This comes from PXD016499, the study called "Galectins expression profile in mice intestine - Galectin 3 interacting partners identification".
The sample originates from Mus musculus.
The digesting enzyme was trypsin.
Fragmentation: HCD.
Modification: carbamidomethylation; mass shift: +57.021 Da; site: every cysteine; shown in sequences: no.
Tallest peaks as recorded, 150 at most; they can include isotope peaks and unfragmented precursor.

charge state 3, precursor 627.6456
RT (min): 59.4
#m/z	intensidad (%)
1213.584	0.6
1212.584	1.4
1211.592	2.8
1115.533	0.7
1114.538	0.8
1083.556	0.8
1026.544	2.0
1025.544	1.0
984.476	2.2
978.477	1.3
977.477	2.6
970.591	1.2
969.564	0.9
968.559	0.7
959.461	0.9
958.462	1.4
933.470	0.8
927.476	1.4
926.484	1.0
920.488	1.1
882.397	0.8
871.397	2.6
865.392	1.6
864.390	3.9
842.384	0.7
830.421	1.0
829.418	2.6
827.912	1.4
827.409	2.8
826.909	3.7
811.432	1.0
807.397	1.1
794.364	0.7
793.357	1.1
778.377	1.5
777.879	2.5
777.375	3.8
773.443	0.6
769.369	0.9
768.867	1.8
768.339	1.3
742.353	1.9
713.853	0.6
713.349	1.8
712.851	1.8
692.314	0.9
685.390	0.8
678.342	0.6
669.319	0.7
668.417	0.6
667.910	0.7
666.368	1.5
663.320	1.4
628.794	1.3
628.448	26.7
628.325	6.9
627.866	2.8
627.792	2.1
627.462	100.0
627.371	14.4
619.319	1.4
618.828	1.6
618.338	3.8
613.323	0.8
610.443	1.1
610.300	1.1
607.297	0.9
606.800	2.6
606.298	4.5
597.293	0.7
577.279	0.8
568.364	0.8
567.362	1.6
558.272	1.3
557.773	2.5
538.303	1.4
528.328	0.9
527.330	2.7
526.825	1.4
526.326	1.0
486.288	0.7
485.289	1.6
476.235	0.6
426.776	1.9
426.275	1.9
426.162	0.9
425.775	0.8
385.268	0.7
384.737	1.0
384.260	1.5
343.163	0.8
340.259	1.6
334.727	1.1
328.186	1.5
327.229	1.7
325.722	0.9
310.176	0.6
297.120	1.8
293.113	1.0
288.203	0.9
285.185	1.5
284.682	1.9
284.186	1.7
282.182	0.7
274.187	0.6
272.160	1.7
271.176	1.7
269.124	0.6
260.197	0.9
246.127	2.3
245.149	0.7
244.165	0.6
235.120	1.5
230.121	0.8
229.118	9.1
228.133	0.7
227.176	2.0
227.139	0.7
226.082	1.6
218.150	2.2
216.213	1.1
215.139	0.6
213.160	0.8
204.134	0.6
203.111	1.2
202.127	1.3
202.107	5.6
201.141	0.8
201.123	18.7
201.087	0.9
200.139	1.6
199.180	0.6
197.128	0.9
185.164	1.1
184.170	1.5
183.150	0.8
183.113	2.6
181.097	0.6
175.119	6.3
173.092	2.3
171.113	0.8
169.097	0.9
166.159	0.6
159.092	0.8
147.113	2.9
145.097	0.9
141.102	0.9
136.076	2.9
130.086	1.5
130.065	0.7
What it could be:
- DLVEVNPHLATSEEEAK [0.99]
Mods: none; Theoretical neutral mass: 1879.9163 Da; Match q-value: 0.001; Order taken from the database: D1-L2, S12-E13
Interpreted peaks: y1 +K at 147.113; y2 +A at 218.150; y4 +EE at 476.235; y6 +SE at 692.314; y7 +T at 793.357; y8 +A at 864.390; y9 +L at 977.477; y10 +H at 1114.538; y10^2 at 557.773; y11 +P at 1211.592; y11^2 at 606.298; y12^2 +N at 663.320; y13^2 +V at 712.851; y14^2 +E at 777.375; y15^2 +V at 826.909; b2 +DL at 229.118; b3 +V at 328.186; y1-NH3 at 130.086; y2-H2O at 200.139; y11-H2O^2 at 597.293; y14-NH3^2 at 768.867; b3-H2O at 310.176; a2 at 201.123; int(EVN) at 343.163; a2 iso1 at 202.127; b2 iso1 at 230.121; y10^2 iso1 at 558.272; y11^2 iso1 at 606.800; y11^2 iso2 at 607.297; y13^2 iso1 at 713.349; y13^2 iso2 at 713.853; y14-NH3^2 iso1 at 769.369; y14^2 iso1 at 777.879; y14^2 iso2 at 778.377; y7 iso1 at 794.364; y15^2 iso1 at 827.409; y15^2 iso2 at 827.912; y8 iso1 at 865.392; y9 iso1 at 978.477; y10 iso1 at 1115.533